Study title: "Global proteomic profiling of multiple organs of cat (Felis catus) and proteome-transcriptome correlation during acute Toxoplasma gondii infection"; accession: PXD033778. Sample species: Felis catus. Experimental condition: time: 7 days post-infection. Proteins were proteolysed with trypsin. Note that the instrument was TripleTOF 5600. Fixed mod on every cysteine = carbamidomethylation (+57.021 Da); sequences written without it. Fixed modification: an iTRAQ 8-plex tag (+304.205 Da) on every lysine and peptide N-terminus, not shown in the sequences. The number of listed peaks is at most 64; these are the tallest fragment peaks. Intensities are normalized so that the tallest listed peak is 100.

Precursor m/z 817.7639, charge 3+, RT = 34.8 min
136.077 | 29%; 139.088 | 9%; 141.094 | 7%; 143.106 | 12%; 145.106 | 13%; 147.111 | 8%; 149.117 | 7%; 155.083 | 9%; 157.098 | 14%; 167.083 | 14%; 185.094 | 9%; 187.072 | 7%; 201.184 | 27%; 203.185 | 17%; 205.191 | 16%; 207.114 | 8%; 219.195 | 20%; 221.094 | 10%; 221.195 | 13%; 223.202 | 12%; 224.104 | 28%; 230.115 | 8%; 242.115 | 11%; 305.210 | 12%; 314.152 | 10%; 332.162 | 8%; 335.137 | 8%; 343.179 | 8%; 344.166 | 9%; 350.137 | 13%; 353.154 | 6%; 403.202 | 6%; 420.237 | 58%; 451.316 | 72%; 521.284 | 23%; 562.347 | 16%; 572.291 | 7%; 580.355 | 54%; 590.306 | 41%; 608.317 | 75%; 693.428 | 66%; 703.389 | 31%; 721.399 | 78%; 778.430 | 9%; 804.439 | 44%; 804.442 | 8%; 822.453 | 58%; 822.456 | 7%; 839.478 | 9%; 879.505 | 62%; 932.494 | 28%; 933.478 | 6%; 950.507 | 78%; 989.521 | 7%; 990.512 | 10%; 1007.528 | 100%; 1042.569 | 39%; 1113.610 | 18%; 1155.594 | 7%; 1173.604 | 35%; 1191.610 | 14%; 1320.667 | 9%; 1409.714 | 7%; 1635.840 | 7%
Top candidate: DTSITQGPSFAYGELEK
Match confidence: confident
Alternatives: -
PTMs: only the fixed ones
Chemical formula: C95[13C]14H171N25[15N]2O36
Explained intensity: 66%
Bonds covered: 13 of 16
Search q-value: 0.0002
Observed mass: 2450.270 Da
Residues the ladder does not order: P8-S9, G13-L15
Labelled peaks: 136.077 [Imm-Y] | 155.083 [internal GP] | 187.072 [internal GE] | 305.210 [tag ion] | 420.237 [b1] | 451.316 [y1] | 521.284 [b2] | 562.347 [y2-H2O] | 580.355 [y2] | 590.306 [b3-H2O] | 608.317 [b3] | 703.389 [b4-H2O] | 721.399 [b4] | 804.442 [b5-H2O] | 822.453 [b5] | 879.505 [y5] | 932.494 [b6-H2O] | 933.478 [b6-NH3] | 950.507 [b6] | 989.521 [b7-H2O] | 1007.528 [b7] | 1042.569 [y6] | 1113.610 [y7] | 1173.604 [b9-H2O] | 1191.610 [b9] | 1320.667 [b10-H2O] | 1409.714 [b11]